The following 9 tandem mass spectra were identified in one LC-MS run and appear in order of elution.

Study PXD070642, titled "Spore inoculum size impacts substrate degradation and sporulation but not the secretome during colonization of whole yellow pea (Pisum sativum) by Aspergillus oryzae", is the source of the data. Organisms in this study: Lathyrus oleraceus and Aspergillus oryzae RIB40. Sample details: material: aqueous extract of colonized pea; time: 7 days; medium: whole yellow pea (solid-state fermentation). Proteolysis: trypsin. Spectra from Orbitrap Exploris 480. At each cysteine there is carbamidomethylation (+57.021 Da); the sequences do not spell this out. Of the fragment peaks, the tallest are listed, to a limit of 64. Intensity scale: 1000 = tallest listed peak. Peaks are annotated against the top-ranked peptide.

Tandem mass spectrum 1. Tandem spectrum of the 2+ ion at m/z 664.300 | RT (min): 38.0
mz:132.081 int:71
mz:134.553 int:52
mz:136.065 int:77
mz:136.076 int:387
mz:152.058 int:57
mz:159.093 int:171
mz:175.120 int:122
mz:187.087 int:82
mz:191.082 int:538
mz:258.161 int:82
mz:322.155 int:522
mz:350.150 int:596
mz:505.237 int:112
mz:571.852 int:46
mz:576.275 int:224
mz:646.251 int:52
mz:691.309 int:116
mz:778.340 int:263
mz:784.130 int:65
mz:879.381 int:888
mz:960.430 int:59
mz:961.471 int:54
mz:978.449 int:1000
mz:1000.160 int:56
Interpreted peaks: 175.120: y1 +R, 505.237: y5, 576.275: y6 +A, 691.309: y7 +D, 778.340: y8 +S, 879.381: y9 +T, 978.449: y10 +V, 350.150: b2 +YW, 960.430: y10-H2O, 322.155: a2, 136.076: immonium Y, 159.093: immonium W
Peptide call: YWVTSDAGASDR, 99%
Monoisotopic mass: 1326.5840 Da | Neutral mass: 1326.585 Da | Order taken from the database: Y1-W2, G8-D11

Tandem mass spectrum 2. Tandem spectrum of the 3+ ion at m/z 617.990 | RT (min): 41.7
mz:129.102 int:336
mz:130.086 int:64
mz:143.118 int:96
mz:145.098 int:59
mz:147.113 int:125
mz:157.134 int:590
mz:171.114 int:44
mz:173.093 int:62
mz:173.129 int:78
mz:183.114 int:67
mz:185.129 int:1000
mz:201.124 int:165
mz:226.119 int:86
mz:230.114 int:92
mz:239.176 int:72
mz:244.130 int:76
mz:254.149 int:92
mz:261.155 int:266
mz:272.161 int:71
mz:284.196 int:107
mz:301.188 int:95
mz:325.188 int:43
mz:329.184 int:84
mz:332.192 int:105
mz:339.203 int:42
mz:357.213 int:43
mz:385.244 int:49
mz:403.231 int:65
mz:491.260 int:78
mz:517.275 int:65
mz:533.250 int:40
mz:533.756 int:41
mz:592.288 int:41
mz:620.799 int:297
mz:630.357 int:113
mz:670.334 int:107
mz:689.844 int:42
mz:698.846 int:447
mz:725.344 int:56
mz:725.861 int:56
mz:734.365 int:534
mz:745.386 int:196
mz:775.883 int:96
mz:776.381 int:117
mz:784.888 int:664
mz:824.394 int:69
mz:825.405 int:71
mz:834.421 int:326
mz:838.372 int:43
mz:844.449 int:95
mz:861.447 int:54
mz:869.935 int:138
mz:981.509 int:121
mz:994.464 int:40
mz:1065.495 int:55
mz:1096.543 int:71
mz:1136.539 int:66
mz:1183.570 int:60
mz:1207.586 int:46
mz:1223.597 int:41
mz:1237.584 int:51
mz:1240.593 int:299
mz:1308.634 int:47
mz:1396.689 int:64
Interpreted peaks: 147.113: y1 +K, 261.155: y2 +N, 332.192: y3 +A, 403.231: y4 +A, 517.275: y5 +N, 630.357: y6 +L, 745.386: y7 +D, 844.449: y8 +V, 981.509: y9 +H, 491.260: y9^2, 1096.543: y10 +D, 1183.570: y11 +S, 592.288: y11^2, 1240.593: y12 +G, 620.799: y12^2, 670.334: y13^2 +V, 1396.689: y14 +G, 698.846: y14^2, 734.365: y15^2 +A, 784.888: y16^2 +T, 834.421: y17^2 +V, 869.935: y18^2 +A, 185.129: b2 +IA, 284.196: b3 +V, 385.244: b4 +T, 129.102: y1-H2O, 130.086: y1-NH3, 244.130: y2-NH3, 689.844: y14-H2O^2, 775.883: y16-H2O^2, 776.381: y16-NH3^2, 157.134: a2, 143.118: int. AV-CO, 145.098: int. TA-CO, 171.114: int. AV, 173.093: int. TA, 173.129: int. VT-CO, 183.114: int. VT-H2O, 201.124: int. VT, 230.114: int. TAG, 254.149: int. AVT-H2O, 272.161: int. AVT, 329.184: int. VTAG
Peptide call: IAVTAGVGSDHVDLNAANK, 99%
Monoisotopic mass: 1850.9486 Da | Neutral mass: 1850.948 Da | Order taken from the database: none

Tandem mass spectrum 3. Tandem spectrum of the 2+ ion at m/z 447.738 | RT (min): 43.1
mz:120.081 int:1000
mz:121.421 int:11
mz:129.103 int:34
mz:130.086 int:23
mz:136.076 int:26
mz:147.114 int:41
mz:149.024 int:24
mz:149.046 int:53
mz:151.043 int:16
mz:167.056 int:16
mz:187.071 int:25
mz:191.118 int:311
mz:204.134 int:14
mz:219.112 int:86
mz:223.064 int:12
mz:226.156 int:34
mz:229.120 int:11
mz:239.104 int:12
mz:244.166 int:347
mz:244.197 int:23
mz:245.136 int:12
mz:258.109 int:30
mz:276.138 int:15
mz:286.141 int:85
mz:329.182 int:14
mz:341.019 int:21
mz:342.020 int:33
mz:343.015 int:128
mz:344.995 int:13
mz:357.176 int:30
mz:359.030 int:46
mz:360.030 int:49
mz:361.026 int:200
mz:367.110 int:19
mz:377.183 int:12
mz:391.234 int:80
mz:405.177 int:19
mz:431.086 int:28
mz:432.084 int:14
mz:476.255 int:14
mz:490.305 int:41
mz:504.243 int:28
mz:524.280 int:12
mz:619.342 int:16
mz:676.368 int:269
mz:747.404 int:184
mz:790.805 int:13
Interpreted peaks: 147.114: y1 +K, 244.166: y2 +P, 391.234: y3 +F, 490.305: y4 +V, 619.342: y5 +E, 676.368: y6 +G, 747.404: y7 +A, 219.112: b2 +FA, 276.138: b3 +G, 405.177: b4 +E, 504.243: b5 +V, 129.103: y1-H2O, 130.086: y1-NH3, 226.156: y2-H2O, 191.118: a2, 377.183: a4, 187.071: int. GE, 229.120: int. EV, 258.109: int. AGE, 286.141: int. GEV, 357.176: int. AGEV, 120.081: immonium F
Peptide call: FAGEVFPK, 99%
Monoisotopic mass: 893.4647 Da | Neutral mass: 893.461 Da | Order taken from the database: none

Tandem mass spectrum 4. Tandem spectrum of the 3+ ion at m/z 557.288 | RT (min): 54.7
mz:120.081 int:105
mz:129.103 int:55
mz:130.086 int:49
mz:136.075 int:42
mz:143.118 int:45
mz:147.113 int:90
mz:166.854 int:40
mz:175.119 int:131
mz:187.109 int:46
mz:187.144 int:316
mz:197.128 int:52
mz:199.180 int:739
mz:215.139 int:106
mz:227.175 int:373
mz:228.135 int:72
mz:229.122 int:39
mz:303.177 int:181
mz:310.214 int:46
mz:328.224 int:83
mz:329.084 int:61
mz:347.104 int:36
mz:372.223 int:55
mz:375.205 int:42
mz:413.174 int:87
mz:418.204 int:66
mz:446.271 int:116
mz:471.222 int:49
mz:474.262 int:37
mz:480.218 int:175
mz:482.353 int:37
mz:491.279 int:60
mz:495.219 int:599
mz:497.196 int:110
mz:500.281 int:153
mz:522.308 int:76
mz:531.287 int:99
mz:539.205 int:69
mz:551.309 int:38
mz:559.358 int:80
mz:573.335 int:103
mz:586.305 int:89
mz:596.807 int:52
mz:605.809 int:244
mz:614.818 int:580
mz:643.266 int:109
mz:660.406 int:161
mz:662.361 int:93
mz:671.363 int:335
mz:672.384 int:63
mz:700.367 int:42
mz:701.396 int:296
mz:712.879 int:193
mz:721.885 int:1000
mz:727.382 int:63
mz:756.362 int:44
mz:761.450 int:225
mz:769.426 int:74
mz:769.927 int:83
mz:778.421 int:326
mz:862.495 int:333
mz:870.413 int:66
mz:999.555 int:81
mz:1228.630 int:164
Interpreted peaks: 175.119: y1 +R, 303.177: y2 +Q, 418.204: y3 +D, 531.287: y4 +L, 701.396: y6 +GL, 228.135: b2 +VQ, 471.222: b4 +QD, 643.266: b6 +GD, 756.362: b7 +L
Peptide call: VQQDGDLNVGLLDQR, 90%
Monoisotopic mass: 1668.8431 Da | Neutral mass: 1668.842 Da | Order taken from the database: V1-Q2, Q3-D4, G5-D6, N8-V9, G10-L11
Probable co-eluting peptide: ILTLGGDHTTTLSALR [z=3] - 227.175: b2, 328.224: b3, 446.271: y4, 559.358: y5, 660.406: y6, 761.450: y7, 999.555: y9, 1228.630: y12

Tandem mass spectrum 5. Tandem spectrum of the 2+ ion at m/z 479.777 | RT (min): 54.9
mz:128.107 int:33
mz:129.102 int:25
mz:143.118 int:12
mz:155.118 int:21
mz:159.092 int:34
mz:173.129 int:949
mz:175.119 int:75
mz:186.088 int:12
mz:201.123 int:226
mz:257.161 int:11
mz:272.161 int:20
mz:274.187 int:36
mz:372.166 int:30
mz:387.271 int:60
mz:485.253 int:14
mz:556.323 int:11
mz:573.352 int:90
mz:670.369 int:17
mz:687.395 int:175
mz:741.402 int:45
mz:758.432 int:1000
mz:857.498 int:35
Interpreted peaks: 175.119: y1 +R, 274.187: y2 +V, 387.271: y3 +L, 573.352: y4 +W, 687.395: y5 +N, 758.432: y6 +A, 857.498: y7 +V, 201.123: b2 +TV, 272.161: b3 +A, 257.161: y2-NH3, 556.323: y4-NH3, 670.369: y5-NH3, 741.402: y6-NH3, 173.129: a2, 186.088: int. AN, 372.166: int. ANW, 485.253: int. ANWL, 159.092: immonium W
Peptide call: TVANWLVR, 99%
Monoisotopic mass: 957.5396 Da | Neutral mass: 957.539 Da | Order taken from the database: none

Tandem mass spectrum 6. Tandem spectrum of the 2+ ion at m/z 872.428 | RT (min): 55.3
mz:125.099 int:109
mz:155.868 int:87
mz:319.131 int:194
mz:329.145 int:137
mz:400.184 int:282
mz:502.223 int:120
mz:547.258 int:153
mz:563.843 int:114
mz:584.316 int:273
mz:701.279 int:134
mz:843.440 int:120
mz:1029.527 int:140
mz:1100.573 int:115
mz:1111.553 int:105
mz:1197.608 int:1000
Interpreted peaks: 584.316: y5, 843.440: y8 +SAT, 1029.527: y9 +W, 1100.573: y10 +A, 1197.608: y11 +P, 329.145: b4, 400.184: b5 +A, 547.258: b6 +F
Peptide call: AADAAFPAWSATPPSQR, 90%
Monoisotopic mass: 1742.8376 Da | Neutral mass: 1742.841 Da | Order taken from the database: A1-A4, S10-T12, P13-R17

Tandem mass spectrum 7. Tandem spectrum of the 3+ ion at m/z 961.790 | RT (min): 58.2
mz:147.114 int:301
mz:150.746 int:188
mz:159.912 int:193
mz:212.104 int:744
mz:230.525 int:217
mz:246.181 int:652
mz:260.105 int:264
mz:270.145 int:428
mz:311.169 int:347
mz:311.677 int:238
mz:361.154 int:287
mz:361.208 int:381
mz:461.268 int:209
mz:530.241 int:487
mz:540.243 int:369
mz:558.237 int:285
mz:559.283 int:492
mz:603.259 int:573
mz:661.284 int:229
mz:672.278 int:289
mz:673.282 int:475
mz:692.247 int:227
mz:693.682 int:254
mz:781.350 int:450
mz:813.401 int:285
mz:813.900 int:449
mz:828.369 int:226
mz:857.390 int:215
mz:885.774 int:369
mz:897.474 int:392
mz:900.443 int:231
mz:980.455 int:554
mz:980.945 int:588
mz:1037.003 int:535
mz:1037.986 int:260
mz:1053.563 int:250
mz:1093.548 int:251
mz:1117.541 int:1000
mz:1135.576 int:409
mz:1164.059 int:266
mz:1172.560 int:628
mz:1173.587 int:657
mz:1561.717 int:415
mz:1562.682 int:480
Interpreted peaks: 147.114: y1 +K, 246.181: y2 +V, 361.208: y3 +D, 897.474: y8, 813.401: y15^2, 900.443: y17^2 +SS, 980.455: y18^2 +C, 1037.003: y19^2 +I, 1093.548: y20^2 +I, 1172.560: y22^2 +GT, 540.243: b5, 1164.059: y22-NH3^2, 361.154: int. ICS, 813.900: y15^2 iso1
Peptide call: NDPNVGTIICSSPDVCSGIHATNIDVK, 90%
Monoisotopic mass: 2882.3539 Da | Neutral mass: 2882.348 Da | Order taken from the database: N1-V5, G6-T7, P13-I19, H20-I24

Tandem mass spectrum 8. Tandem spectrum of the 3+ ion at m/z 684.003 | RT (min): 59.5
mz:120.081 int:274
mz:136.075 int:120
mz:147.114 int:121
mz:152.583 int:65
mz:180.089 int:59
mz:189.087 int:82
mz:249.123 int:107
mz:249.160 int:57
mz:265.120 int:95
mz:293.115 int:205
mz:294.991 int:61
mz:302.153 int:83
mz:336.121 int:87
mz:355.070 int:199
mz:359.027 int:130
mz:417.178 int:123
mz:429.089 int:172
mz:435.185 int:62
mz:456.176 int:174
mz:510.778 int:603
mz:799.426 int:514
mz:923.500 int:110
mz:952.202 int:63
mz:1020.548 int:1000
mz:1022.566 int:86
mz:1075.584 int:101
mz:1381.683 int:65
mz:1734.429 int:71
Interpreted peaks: 147.114: y1 +K, 923.500: y9, 1020.548: y10 +P, 510.778: y10^2, 189.087: b2 +ST, 336.121: b3 +M(ox), 249.123: int. TF, 435.185: int. FDAT, 120.081: immonium F
Peptide call: STM(ox)FDATFIPGGPHVESLK, 90%
Monoisotopic mass: 2048.9877 Da | Neutral mass: 2048.987 Da | Order taken from the database: S1-T2, F4-I9, G11-L18

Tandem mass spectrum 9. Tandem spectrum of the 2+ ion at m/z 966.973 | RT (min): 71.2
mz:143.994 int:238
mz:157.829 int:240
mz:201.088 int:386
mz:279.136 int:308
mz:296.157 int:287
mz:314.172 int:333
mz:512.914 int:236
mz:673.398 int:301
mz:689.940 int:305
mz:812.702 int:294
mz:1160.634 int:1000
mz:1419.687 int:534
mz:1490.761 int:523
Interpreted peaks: 673.398: y7, 1160.634: y12, 1490.761: y16, 201.088: b2 +EA, 314.172: b3 +L, 296.157: b3-H2O
Peptide call: EALEAGDSPFGSVLVDAAGK, 90%
Monoisotopic mass: 1931.9476 Da | Neutral mass: 1931.931 Da | Order taken from the database: E1-A2, A5-S8, P9-V13, L14-K20